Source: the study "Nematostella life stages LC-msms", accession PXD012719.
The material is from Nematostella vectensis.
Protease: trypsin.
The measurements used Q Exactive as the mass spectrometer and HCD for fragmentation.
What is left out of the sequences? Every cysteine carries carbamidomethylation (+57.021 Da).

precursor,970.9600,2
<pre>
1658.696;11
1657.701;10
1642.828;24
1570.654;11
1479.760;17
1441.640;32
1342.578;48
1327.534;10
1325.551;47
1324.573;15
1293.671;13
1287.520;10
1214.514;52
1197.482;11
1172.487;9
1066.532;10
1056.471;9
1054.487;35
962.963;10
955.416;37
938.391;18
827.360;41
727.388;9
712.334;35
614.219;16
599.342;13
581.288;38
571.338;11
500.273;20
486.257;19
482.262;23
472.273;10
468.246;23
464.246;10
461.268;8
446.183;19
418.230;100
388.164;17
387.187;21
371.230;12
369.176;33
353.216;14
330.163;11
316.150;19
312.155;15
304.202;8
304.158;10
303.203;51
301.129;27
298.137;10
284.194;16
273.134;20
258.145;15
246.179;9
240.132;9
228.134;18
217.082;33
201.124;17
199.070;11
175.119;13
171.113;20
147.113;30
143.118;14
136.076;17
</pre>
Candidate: LGLSEVQCVQDMYN[+0.9840]GVK - 0.99
PTMs: deamidation on N14
Elemental formula: C82H133N21O29S2
Calculated mass: 1939.9020 Da
Mass error: +1.8 ppm
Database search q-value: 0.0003
Identified fragments:
147.113: y_1
246.179: y_2
303.203: y_3
418.230: y_4
581.288: y_5
712.334: y_6
827.360: y_7
955.416: y_8
1054.487: y_9
1214.514: y_10
1342.578: y_11
1441.640: y_12
1657.701: y_14
171.113: b_2
284.194: b_3
371.230: b_4
500.273: b_5
599.342: b_6
727.388: b_7
938.391: y_8-NH3
1197.482: y_10-NH3
1324.573: y_11-H2O
1325.551: y_11-NH3
353.216: b_4-H2O
482.262: b_5-H2O
143.118: a_2
472.273: a_5
199.070: int SE-H2O
201.124: int LS
217.082: int SE
228.134: int VQ
240.132: int GLS-H2O
258.145: int GLS
298.137: int SEV-H2O
312.155: int LSE-H2O
316.150: int SEV
330.163: int LSE
387.187: int GLSE
388.164: int VQC
136.076: imm(Y)
1658.696: y_14+i